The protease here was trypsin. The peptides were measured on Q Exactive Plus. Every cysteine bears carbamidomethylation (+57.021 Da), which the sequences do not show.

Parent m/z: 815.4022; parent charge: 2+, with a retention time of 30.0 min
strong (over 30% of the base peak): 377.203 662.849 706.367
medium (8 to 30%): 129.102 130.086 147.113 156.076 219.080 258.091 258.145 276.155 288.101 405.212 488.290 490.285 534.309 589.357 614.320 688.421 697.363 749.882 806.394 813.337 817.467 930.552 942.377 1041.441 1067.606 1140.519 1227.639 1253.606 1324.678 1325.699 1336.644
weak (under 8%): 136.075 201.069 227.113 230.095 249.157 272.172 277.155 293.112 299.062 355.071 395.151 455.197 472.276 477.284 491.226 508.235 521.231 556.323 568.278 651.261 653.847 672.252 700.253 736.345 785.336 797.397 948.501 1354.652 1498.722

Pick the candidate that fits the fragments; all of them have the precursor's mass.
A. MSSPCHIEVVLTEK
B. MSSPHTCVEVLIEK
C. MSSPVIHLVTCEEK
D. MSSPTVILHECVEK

Answer: A, MSSPCHIEVVLTEK. Matches among the b and y ions: 25 for A, 10 for B, 10 for C and 10 for D.

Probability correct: 0.99
Ions assigned: y1 (147.113), y2 (276.155), y3 (377.203), y4 (490.285), y5 (589.357), y6 (688.421), y7 (817.467), y8 (930.552), y9 (1067.606), y9(2+) (534.309), y10 (1227.639), y10(2+) (614.320), y11 (1324.678), y11(2+) (662.849), y12(2+) (706.367), y13(2+) (749.882), b2 (219.080), b6 (700.253), b7 (813.337), b8 (942.377), b9 (1041.441), b9(2+) (521.231), b10 (1140.519), b11 (1253.606), b12 (1354.652), y1-18 (129.102), y1-17 (130.086), y2-18 (258.145), y4-18 (472.276), y11-18(2+) (653.847), y12-18(2+) (697.363), b2-18 (201.069), b3-18 (288.101), b12-18 (1336.644), p-18(2+) (806.394), internal-PC-28 (230.095), internal-PC (258.091), internal-PCH (395.151), internal-PCHI (508.235), internal-PCHIEV (736.345)